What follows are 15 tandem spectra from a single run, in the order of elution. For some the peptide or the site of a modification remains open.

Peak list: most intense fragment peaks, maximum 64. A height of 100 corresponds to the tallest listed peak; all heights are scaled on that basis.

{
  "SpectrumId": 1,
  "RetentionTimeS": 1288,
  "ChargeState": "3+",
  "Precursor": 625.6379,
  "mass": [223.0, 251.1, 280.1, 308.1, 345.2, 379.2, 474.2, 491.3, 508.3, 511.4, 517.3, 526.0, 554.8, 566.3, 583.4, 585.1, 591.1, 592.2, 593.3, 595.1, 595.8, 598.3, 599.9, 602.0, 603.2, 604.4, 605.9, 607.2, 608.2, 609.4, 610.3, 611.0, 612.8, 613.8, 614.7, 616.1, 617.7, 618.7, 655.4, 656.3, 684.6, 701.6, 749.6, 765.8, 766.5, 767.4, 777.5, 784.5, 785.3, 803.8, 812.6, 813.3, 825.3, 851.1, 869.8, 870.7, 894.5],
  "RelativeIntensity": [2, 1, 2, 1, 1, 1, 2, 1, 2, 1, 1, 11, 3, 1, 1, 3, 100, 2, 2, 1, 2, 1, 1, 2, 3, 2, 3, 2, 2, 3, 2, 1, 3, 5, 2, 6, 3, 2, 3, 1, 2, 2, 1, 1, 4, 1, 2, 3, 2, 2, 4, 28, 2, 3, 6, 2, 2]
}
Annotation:
474.2 y4
603.2 y5
766.5 y6
526.0 y8^2
684.6 y11^2
784.5 y13^2
508.3 b4
825.3 b7
851.1 b14^2
280.1 a2
767.4 y6+i
Sequence: [Carbamidomethyl]-HIAEDSDRKYEEVAR
Probability correct: 25%
Other candidates: HIAE[Carbamidomethyl]DSDRKYEEVAR 20%; HIAEDSD[Carbamidomethyl]RKYEEVAR 15%; H[Carbamidomethyl]IAEDSDRKYEEVAR 10%
These differ only in where the modification sits.

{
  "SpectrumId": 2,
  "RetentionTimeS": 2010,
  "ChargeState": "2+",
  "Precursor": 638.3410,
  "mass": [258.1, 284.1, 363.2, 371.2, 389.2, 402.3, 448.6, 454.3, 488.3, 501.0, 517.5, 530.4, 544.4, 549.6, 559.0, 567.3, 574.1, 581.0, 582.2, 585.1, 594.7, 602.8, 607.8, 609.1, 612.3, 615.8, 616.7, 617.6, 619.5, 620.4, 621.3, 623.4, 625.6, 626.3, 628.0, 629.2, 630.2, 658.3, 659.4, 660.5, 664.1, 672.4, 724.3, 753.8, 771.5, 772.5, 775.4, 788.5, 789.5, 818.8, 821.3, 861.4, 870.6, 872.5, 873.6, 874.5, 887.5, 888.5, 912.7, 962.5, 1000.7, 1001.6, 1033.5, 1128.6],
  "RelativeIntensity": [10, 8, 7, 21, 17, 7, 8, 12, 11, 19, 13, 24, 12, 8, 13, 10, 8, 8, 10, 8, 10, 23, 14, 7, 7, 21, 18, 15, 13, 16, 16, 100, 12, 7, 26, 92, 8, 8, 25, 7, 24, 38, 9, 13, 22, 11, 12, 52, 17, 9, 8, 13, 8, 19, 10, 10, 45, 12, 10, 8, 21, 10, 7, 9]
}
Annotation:
402.3 y3
530.4 y5
659.4 y6
788.5 y7
887.5 y8
1000.7 y9
501.0 y9^2
544.4 y10^2
389.2 b3
488.3 b4
258.1 b2-H2O
371.2 b3-H2O
775.4 a7
629.2 precursor-H2O^2
660.5 y6+i
789.5 y7+i
888.5 y8+i
1001.6 y9+i
Sequence: [Carbamidomethyl]-MSLVEEGAVKR
Probability correct: 50%
Other candidates: M[Carbamidomethyl]SLVEEGAVKR 40%
These differ only in where the modification sits.

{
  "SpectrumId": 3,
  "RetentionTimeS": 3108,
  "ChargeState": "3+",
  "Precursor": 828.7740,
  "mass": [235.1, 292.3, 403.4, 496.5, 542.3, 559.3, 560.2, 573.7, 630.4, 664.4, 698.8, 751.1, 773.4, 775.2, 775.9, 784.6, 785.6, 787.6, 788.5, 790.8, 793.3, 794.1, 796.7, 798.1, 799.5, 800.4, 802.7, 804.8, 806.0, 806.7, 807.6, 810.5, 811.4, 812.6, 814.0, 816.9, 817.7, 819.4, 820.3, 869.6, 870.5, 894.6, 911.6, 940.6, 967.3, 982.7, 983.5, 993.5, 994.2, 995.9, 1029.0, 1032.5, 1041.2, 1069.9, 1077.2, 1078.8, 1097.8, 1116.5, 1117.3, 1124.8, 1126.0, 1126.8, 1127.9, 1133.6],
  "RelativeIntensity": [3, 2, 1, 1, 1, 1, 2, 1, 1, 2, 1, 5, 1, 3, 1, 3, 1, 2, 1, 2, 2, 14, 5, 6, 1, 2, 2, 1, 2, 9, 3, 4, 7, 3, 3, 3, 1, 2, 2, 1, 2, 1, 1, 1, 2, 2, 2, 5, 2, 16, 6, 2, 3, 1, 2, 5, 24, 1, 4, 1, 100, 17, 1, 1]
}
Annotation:
811.4 y7
995.9 y17^2
1077.2 y18^2
1126.0 y19^2
235.1 b2
812.6 y7+i
Sequence: PHPYPALTPEQK[Carbamidomethyl]KELSDIAHR
Probability correct: 45%
Other candidates: PHPYPALTPE[Carbamidomethyl]QKKELSDIAHR 20%
These differ only in where the modification sits.

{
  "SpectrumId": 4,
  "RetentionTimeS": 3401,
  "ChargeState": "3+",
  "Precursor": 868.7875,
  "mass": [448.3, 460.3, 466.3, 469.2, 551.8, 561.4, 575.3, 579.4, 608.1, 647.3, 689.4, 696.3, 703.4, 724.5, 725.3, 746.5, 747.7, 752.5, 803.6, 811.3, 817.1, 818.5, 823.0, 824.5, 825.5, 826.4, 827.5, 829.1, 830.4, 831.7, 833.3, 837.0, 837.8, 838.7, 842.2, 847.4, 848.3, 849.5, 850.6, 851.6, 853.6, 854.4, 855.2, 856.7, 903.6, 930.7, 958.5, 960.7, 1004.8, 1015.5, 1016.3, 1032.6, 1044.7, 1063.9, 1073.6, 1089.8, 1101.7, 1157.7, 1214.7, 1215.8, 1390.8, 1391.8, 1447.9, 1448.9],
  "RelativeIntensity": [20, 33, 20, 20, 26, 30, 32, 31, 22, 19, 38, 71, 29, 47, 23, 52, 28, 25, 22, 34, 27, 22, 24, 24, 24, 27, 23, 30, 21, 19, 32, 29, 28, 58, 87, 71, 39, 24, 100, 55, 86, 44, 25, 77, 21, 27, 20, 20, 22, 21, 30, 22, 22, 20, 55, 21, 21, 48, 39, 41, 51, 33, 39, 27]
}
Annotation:
460.3 y4
575.3 y5
703.4 y6
903.6 y8
1032.6 y9
647.3 y11^2
1390.8 y12
696.3 y12^2
752.5 y13^2
958.5 y16^2
448.3 b4
561.4 b5
689.4 b6
1101.7 b9
1214.7 b10
608.1 b10^2
1215.8 b21^2
817.1 y14^2 or y21^3
1015.5 b17^2 or y9-NH3
1391.8 y12+i
Sequence: RYAGLKPE[Carbamidomethyl]ELPTC[Carbamidomethyl]ESLKDTIAR
Probability correct: 30%
Other candidates: RYAGLK[Carbamidomethyl]PEELPTC[Carbamidomethyl]ESLKDTIAR 15%; [Carbamidomethyl]-RYAGLKPEELPTC[Carbamidomethyl]ESLKDTIAR 15%; RYAGLKPEE[Carbamidomethyl]LPTC[Carbamidomethyl]ESLKDTIAR 10%
These differ only in where the modification sits.

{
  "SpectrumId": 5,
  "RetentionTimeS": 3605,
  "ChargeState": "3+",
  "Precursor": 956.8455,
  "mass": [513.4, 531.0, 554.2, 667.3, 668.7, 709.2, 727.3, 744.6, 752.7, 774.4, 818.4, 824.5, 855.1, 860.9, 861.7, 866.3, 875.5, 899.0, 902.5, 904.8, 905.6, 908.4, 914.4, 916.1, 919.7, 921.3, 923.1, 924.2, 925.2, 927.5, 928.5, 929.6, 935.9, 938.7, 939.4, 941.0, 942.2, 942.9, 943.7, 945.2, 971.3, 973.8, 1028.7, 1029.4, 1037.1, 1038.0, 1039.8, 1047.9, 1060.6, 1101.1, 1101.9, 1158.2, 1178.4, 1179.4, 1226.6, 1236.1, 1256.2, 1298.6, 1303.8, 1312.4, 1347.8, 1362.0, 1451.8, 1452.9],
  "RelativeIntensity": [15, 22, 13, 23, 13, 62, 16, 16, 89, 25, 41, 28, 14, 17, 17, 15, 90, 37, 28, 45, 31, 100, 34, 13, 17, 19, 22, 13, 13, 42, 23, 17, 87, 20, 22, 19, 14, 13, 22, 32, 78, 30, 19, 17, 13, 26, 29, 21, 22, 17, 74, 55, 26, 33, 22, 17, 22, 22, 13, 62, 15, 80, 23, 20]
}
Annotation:
513.4 y5
1060.6 y9
1303.8 y11
709.2 y12^2
1037.1 y17^2
1101.1 y18^2
860.9 y21^3
554.2 b5
667.3 b6
1451.8 b12
1178.4 b19^2
531.0 b9^2 or y9^2
1226.6 b20^2 or y20^2
1452.9 b12+i
Sequence: ASEEHLKQHYIDLKDRPFFPGLVK picked at isotope +1
Probability correct: 45%
Other candidates: ASEEHLKQ[Deamidated]HYIDLKDRPFFPGLVK 20%; ASEEHLKQHYIDLKDR[Deamidated]PFFPGLVK 10%

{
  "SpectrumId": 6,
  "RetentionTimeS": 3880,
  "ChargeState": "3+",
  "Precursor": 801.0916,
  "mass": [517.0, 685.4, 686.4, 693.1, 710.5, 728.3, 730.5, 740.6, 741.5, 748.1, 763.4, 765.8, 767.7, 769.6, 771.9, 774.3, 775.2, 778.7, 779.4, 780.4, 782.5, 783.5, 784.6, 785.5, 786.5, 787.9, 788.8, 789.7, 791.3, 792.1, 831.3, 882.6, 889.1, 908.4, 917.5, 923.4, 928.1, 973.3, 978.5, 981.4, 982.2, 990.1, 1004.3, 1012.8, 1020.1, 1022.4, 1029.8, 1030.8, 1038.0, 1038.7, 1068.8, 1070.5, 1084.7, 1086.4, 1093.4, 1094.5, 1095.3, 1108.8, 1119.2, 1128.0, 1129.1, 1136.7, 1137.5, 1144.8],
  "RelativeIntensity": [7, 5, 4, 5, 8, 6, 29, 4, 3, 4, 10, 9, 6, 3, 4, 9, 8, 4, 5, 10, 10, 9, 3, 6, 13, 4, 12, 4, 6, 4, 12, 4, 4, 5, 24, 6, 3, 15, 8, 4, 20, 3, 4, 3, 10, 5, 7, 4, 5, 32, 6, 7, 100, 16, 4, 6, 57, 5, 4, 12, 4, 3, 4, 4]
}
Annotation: no assignments
Sequence: unknown

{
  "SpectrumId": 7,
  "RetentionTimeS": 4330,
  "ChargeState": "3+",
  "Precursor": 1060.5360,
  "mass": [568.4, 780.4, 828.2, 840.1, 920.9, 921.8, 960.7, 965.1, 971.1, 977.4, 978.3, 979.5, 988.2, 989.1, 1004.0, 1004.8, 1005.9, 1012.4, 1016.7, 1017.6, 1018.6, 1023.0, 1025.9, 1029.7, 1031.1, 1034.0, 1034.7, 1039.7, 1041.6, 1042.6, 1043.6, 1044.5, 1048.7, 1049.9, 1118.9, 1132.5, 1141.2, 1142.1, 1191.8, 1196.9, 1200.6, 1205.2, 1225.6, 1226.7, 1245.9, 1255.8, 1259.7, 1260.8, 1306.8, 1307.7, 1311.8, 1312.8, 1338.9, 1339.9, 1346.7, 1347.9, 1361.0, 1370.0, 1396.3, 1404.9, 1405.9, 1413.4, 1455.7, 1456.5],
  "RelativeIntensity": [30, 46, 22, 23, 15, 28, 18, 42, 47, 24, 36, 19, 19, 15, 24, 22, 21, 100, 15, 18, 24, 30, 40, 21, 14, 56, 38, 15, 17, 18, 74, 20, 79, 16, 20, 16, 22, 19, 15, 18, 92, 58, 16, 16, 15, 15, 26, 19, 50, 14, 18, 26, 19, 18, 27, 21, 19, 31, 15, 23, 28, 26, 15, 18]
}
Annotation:
568.4 y5
780.4 y7
1259.7 y11
1346.7 y12
828.2 y15^2
920.9 y16^2
977.4 y17^2
1034.0 y18^2
1141.2 y20^2
1205.2 y21^2
1370.0 y24^2
1455.7 y26^2
971.1 y26^3
1226.7 b12
1200.6 b22^2
1306.8 b24^2
1413.4 b26^2
1191.8 b22-H2O^2
1260.8 y11+i
1347.9 y12+i
Sequence: LGVTADDVKN[Deamidated]VIIWGNHSSTQYPDVNHAK
Probability correct: 70%
Other candidates: LGVTADDVKNVIIWGN[Deamidated]HSSTQYPDVNHAK 15%; LGVTADDVKNVIIWGNHSSTQ[Deamidated]YPDVNHAK 5%
These differ only in where the modification sits.

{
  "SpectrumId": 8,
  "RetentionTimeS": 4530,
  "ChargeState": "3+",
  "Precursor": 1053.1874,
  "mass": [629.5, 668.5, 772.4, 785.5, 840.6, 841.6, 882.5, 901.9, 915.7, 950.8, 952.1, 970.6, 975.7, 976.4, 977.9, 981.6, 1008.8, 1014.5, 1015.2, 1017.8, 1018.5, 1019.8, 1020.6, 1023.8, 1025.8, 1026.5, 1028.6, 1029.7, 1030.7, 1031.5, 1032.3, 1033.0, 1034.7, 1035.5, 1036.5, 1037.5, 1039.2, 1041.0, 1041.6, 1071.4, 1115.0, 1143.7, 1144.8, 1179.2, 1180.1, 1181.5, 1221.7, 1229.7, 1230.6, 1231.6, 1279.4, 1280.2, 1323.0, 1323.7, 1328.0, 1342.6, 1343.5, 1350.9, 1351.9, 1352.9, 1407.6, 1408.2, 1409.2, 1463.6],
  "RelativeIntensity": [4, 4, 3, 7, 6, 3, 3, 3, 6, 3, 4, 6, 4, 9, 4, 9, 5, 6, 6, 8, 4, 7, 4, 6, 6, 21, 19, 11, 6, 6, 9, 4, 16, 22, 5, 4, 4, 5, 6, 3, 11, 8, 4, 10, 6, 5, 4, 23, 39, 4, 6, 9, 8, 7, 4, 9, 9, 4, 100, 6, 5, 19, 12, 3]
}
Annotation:
629.5 y5
785.5 y7
1028.6 y9
1229.7 y11
915.7 y16^2
1015.2 y18^2
1115.0 y20^2
1230.6 y22^2
1351.9 y25^2
1408.2 y26^2
1008.8 b19^2
1342.6 y25-H2O^2
1029.7 y9+i
Sequence: VN[Deamidated]QIGSVTESLQAC[Carbamidomethyl]KLAQSNGWGVMVSHR
Probability correct: 20%
Other candidates: VNQ[Deamidated]IGSVTESLQAC[Carbamidomethyl]KLAQSNGWGVMVSHR 10%
These differ only in where the modification sits.

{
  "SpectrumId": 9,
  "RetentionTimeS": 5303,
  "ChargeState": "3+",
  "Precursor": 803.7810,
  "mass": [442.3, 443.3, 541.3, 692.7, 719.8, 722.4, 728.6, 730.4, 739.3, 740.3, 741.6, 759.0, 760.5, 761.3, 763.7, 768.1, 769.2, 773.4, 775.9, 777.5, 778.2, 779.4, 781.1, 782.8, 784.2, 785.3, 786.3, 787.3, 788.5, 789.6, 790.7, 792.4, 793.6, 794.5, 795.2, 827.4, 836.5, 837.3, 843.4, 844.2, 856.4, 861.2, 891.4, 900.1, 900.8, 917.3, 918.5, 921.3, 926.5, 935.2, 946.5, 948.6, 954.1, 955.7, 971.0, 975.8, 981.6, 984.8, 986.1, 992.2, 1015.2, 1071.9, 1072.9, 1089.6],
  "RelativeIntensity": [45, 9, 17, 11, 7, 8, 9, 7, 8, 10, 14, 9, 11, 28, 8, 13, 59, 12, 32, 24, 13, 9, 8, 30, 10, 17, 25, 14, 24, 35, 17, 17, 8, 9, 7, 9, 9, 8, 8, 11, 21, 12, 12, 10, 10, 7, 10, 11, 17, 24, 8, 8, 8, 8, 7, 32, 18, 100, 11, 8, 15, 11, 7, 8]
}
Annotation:
442.3 y4
541.3 y5
741.6 y7
856.4 y8
955.7 y9
777.5 b14^2
935.2 b17^2
984.8 b18^2
1089.6 b20^2
975.8 b18-H2O^2
443.3 y4+i
Sequence: ISVREPMQTGIK[Carbamyl]AVDSLVPIGR
Probability correct: 50%
Other candidates: [Carbamyl]-ISVREPMQTGIKAVDSLVPIGR 30%
These differ only in where the modification sits.

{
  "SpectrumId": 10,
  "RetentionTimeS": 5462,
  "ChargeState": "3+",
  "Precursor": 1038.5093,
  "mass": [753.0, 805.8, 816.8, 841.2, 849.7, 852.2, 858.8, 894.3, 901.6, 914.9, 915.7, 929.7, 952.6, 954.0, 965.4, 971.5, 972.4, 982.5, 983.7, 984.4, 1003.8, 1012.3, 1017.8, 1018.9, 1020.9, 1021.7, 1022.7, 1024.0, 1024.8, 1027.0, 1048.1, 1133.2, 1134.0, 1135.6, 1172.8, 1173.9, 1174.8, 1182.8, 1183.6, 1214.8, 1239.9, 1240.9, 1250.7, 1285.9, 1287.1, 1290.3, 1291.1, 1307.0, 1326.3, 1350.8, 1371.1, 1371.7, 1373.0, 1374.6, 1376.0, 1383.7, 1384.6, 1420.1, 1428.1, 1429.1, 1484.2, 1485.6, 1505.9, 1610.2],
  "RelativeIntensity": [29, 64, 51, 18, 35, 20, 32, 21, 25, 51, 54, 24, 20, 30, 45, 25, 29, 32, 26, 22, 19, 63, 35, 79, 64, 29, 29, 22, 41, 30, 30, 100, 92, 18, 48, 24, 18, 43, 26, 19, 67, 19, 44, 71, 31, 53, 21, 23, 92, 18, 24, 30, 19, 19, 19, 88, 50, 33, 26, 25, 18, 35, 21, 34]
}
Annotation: no assignments
Sequence: no confident match

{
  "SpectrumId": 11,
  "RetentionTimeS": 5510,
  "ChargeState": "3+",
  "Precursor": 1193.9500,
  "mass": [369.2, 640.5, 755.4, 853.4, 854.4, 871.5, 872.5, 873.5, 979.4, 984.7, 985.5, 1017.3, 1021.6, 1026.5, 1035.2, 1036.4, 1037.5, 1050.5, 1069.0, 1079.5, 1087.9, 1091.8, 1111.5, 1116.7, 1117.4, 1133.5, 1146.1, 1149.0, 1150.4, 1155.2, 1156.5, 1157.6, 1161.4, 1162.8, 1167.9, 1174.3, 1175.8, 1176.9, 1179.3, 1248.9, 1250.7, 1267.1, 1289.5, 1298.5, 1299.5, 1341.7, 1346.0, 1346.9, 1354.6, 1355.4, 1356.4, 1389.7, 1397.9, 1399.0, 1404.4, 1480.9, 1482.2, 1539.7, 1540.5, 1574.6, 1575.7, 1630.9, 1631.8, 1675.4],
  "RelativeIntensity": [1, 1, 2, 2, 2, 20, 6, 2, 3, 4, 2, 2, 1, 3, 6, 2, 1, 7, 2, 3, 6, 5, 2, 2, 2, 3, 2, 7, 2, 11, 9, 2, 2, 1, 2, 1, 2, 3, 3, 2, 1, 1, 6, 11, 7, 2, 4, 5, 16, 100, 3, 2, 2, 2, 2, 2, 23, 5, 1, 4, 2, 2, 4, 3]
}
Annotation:
871.5 y9
984.7 y10
1035.2 b20^2
1091.8 b21^2
1156.5 b22^2
1248.9 b24^2
1298.5 b25^2
1354.6 b26^2
1574.6 b31^2
854.4 y9-NH3
1079.5 b9-H2O
872.5 y9+i
985.5 y10+i
Sequence: WNTEDKVSHVSTGGGASLELLEGKVLPGVDALSNV picked at isotope +1
Probability correct: 70%
Other candidates: WN[Deamidated]TEDKVSHVSTGGGASLELLEGKVLPGVDALSNV 5%

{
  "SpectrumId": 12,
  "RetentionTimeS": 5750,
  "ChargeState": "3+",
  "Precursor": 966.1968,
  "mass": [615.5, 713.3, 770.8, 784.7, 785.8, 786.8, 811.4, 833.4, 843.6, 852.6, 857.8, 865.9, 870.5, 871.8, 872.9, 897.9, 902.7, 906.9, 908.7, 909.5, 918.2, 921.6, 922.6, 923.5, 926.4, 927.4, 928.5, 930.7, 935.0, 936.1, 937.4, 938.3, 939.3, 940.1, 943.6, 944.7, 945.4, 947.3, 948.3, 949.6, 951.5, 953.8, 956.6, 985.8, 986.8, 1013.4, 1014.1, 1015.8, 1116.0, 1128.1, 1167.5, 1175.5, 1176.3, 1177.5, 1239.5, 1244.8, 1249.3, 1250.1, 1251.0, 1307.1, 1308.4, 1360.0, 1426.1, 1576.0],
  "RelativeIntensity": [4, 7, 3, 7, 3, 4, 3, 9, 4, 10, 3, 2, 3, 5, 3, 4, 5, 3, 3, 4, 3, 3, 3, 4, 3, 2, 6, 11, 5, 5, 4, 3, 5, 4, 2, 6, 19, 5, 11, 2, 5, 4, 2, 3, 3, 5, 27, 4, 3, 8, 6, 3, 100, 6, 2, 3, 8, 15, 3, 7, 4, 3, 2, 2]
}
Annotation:
1249.3 y22^2
833.4 y22^3
870.5 b8
852.6 b8-H2O
Sequence: LGLDFPNLPYLIDGSHKITQSNAILR picked at isotope +1
Probability correct: 25%
Other candidates: LGLDFPNLPYLIDGSHKITQSN[Deamidated]AILR 10%; LGLDFPNLPYLIDGSHKITQ[Deamidated]SNAILR 10%

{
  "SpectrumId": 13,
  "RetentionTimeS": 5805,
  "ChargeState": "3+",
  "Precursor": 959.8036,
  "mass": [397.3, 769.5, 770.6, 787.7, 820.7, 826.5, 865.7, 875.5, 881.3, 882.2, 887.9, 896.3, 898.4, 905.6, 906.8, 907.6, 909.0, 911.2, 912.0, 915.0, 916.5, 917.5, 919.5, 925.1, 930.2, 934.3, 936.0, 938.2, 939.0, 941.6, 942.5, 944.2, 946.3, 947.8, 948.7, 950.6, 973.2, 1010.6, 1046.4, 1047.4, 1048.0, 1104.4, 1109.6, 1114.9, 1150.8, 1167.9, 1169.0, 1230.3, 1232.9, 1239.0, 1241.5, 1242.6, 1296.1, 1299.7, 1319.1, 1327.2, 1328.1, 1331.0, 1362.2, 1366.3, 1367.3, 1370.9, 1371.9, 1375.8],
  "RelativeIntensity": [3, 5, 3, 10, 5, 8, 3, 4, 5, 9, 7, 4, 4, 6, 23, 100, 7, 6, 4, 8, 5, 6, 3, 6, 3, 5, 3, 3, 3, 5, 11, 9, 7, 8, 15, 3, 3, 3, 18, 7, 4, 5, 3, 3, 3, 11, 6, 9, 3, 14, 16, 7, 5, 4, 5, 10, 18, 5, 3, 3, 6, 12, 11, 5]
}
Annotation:
787.7 y7
1167.9 y22^2
1241.5 y23^2
1327.2 y25^2
1370.9 y26^2
397.3 b4
1239.0 b23^2
1331.0 b25^2
1366.3 b26^2
1046.4 y19^2 or b20^2
Sequence: HSGDFGADAQGAMSK[Carbamidomethyl]ALELFRNDIAAK
Probability correct: 25%
Other candidates: HSGDFGADAQGAM[Carbamidomethyl]SKALELFRNDIAAK 20%; HSGDFGADAQGAMSKALE[Carbamidomethyl]LFRNDIAAK 15%; HSGDFGADAQGAMSKALELFRND[Carbamidomethyl]IAAK 5%
These differ only in where the modification sits.

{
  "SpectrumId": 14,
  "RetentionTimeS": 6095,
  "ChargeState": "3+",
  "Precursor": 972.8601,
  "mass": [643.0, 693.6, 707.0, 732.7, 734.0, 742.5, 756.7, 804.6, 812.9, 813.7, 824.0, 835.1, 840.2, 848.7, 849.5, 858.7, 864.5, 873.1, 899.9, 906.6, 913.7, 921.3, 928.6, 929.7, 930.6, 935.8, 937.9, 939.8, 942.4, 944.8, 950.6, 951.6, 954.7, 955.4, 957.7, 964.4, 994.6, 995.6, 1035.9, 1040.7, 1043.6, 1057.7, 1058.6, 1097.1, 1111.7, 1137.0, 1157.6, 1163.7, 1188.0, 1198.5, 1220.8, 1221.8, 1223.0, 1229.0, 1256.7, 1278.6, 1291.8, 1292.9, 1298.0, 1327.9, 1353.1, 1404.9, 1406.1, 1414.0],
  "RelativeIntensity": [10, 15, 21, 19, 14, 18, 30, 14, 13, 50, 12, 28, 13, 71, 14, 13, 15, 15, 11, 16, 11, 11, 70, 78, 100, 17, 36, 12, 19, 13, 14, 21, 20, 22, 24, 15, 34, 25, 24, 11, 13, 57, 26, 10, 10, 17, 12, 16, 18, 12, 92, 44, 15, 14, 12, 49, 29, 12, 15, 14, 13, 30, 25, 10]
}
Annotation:
928.6 y9
1057.7 y10
1220.8 y11
1291.8 y12
1404.9 y13
813.7 b14^2
930.6 b16^2
1043.6 b18^2
1278.6 b22^2
1058.6 y10+i
1292.9 y12+i
Sequence: VIADNVK[Carboxymethyl]DWSKVVLAYEPVWAIGTGK
Probability correct: 20%
Other candidates: VIADNVKDWSK[Carboxymethyl]VVLAYEPVWAIGTGK 15%
These differ only in where the modification sits.

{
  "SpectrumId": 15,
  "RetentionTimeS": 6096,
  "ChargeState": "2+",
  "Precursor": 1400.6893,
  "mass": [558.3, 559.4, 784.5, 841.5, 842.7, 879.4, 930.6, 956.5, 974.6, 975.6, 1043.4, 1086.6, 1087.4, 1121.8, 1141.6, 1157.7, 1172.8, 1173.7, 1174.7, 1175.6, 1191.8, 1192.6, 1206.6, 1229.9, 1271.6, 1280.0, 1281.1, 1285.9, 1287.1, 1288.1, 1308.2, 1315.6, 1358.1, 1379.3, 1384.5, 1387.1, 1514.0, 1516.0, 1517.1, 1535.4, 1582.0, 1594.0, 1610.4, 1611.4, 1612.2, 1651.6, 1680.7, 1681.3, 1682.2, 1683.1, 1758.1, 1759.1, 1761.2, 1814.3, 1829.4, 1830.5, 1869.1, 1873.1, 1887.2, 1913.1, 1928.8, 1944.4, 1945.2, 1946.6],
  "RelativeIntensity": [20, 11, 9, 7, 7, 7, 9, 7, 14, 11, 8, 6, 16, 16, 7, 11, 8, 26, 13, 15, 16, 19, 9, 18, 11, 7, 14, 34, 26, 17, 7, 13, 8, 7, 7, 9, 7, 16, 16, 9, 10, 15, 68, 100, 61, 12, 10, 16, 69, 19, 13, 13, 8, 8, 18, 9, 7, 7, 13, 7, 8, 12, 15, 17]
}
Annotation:
1172.8 y10
1285.9 y11
1681.3 y15
558.3 b5
1191.8 b12
1516.0 b15
1758.1 b17
841.5 b8-H2O
956.5 b10-NH3
1173.7 b12-H2O
1287.1 y11+i
1517.1 b15+i
1759.1 b17+i
Sequence: [Carbamidomethyl]-DATNVGDEGGFAPNILENNEALELLK
Probability correct: 35%

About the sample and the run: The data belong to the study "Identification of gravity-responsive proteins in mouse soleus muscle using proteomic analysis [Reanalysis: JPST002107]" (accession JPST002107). Derived from Mus musculus. Protease: trypsin. Fragmentation by CID; spectra measured on LTQ Orbitrap Elite. Fragments were measured at unit resolution, so match them within 0.5 m/z.